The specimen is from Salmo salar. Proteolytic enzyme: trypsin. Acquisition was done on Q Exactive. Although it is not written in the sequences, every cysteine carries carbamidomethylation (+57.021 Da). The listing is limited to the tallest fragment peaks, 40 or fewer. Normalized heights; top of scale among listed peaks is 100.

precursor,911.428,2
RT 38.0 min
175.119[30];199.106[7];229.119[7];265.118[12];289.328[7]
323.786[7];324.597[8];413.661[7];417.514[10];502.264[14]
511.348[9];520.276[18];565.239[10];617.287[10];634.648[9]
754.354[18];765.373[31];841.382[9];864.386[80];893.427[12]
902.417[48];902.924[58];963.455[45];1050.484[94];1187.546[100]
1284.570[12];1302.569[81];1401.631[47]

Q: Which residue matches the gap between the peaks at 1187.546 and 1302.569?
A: Here the gap is 115.023, a match for aspartate (D) with its residue mass of 115.027.

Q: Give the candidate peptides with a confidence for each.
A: EYKVDHSVGLECTER
Est. probability: 0.99
Runners-up: none found

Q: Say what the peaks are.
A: y(1) = 175.119, y(4) = 565.239, y(7) = 864.386, y(8) = 963.455, y(9) = 1050.484, y(10) = 1187.546, y(11) = 1302.569, y(12) = 1401.631, y(13)^2 = 765.373, b(4) = 520.276, y(11)-H2O = 1284.570, b(4)-H2O = 502.264, b(5)-H2O = 617.287, b(6)-H2O = 754.354, b(7)-H2O = 841.382, a(2) = 265.118, parent-H2O^2 = 902.417, parent-H2O^2 isotope = 902.924

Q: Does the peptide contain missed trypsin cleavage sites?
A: 1 (after K3).

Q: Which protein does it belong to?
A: Complement component C6 (CO6, C0H9G0), residues 725 to 739.

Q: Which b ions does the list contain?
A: b4.